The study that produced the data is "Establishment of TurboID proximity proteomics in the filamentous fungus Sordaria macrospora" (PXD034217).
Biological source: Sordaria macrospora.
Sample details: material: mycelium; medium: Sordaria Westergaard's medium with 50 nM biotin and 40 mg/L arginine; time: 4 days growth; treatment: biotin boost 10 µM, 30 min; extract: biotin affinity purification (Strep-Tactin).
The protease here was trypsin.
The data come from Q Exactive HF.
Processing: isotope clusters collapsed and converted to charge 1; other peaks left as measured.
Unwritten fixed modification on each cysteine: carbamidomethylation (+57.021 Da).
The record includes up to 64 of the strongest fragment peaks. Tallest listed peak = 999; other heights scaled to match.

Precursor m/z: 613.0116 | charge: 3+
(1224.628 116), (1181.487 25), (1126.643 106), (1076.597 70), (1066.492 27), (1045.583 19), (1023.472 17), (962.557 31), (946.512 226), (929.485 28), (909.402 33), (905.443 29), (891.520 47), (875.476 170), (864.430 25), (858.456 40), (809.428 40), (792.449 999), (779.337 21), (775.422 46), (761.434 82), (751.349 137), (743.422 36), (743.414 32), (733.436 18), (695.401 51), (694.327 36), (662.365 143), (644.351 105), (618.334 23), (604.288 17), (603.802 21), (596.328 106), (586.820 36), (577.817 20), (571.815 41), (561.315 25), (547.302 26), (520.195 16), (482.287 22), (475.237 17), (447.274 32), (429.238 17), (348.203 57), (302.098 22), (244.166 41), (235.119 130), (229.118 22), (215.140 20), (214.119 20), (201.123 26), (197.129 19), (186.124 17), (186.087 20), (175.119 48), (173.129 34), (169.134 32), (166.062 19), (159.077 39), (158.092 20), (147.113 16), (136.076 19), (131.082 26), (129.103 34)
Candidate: PHIVNTVNAVPVNHVAR (very strong)
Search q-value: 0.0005
Precursor neutral mass: 1836.013 Da
Peak annotations:
(1224.628 116) <none>, (1181.487 25) <none>, (1126.643 106) <none>, (1076.597 70) <y10>, (1066.492 27) <none>, (1045.583 19) <b10>, (1023.472 17) <none>, (962.557 31) <y9>, (946.512 226) <b9>, (929.485 28) <b9-NH3>, (909.402 33) <none>, (905.443 29) <none>, (891.520 47) <y8>, (875.476 170) <b8>, (864.430 25) <none>, (858.456 40) <b8-NH3>, (809.428 40) <none>, (792.449 999) <y7>, (779.337 21) <none>, (775.422 46) <y7-NH3>, (761.434 82) <b7>, (751.349 137) <none>, (743.422 36) <b7-H2O>, (743.414 32) <none>, (733.436 18) <a7>, (695.401 51) <y6>, (694.327 36) <none>, (662.365 143) <b6>, (644.351 105) <b6-H2O>, (618.334 23) <PVNHVA internal>, (604.288 17) <none>, (603.802 21) <none>, (596.328 106) <y5>, (586.820 36) <none>, (577.817 20) <none>, (571.815 41) <b11 2+>, (561.315 25) <b5>, (547.302 26) <PVNHV internal>, (520.195 16) <none>, (482.287 22) <y4>, (475.237 17) <none>, (447.274 32) <b4>, (429.238 17) <b8-H2O 2+>, (348.203 57) <b3>, (302.098 22) <none>, (244.166 41) <none>, (235.119 130) <b2>, (229.118 22) <none>, (215.140 20) <none>, (214.119 20) <VN internal>, (201.123 26) <TV internal>, (197.129 19) <VP internal>, (186.124 17) <VN-CO internal>, (186.087 20) <NA internal>, (175.119 48) <y1>, (173.129 34) <TV-CO internal>, (169.134 32) <VP-CO internal>, (166.062 19) <none>, (159.077 39) <none>, (158.092 20) <y1-NH3>, (147.113 16) <none>, (136.076 19) <none>, (131.082 26) <none>, (129.103 34) <none>